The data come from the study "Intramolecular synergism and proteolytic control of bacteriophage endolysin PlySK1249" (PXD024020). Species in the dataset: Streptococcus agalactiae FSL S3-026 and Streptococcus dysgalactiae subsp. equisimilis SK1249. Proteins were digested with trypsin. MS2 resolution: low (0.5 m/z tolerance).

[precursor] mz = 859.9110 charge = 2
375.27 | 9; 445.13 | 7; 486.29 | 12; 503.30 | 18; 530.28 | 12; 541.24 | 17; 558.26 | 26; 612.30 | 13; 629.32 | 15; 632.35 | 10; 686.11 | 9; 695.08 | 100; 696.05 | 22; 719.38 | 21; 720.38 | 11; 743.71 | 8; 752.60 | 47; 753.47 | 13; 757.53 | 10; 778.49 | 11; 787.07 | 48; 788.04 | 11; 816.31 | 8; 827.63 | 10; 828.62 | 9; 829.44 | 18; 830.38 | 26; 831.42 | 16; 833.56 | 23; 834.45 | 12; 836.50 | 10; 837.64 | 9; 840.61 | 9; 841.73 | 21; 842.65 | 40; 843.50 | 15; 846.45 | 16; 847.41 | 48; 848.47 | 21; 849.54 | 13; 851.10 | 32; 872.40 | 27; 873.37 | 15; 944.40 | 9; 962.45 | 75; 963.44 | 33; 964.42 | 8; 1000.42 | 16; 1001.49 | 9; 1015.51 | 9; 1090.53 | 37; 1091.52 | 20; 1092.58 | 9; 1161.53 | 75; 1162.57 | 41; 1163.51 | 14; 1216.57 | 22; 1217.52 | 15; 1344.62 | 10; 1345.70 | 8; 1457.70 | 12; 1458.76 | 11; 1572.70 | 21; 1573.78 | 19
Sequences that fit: {"SQDNIAKDQSEQLDK": "confident, 99%"}
Mods: none
Theoretical neutral mass: 1717.8119 Da
Error: -2.6 ppm
Share of listed intensity explained: 77%
Backbone bonds with an ion: 14 of 14
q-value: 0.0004
Stretches of unproven order: none
Identified fragments:
| m/z | ion |
|---|---|
| 375.27 | y3+ |
| 503.30 | y4+ |
| 632.35 | y5+ |
| 719.38 | y6+ |
| 847.41 | y7+ |
| 962.45 | y8+ |
| 1090.53 | y9+ |
| 1161.53 | y10+ |
| 695.08 | y12++ |
| 752.60 | y13++ |
| 816.31 | y14++ |
| 445.13 | b4+ |
| 558.26 | b5+ |
| 629.32 | b6+ |
| 757.53 | b7+ |
| 872.40 | b8+ |
| 1000.42 | b9+ |
| 1216.57 | b11+ |
| 1344.62 | b12+ |
| 1457.70 | b13+ |
| 1572.70 | b14+ |
| 787.07 | b14++ |
| 486.29 | y4-NH3+ |
| 829.44 | y7-H2O+ |
| 830.38 | y7-NH3+ |
| 944.40 | y8-H2O+ |
| 541.24 | b5-NH3+ |
| 612.30 | b6-NH3+ |
| 530.28 | a5+ |
| 851.10 | prec-H2O++ |
| 720.38 | y6+ 13C |
| 831.42 | y7-NH3+ 13C |
| 848.47 | y7+ 13C |
| 873.37 | b8+ 13C |
| 963.44 | y8+ 13C |
| 1001.49 | b9+ 13C |
| 1091.52 | y9+ 13C |
| 1162.57 | y10+ 13C |
| 1217.52 | b11+ 13C |
| 1345.70 | b12+ 13C |
| 1458.76 | b13+ 13C |
| 1573.78 | b14+ 13C |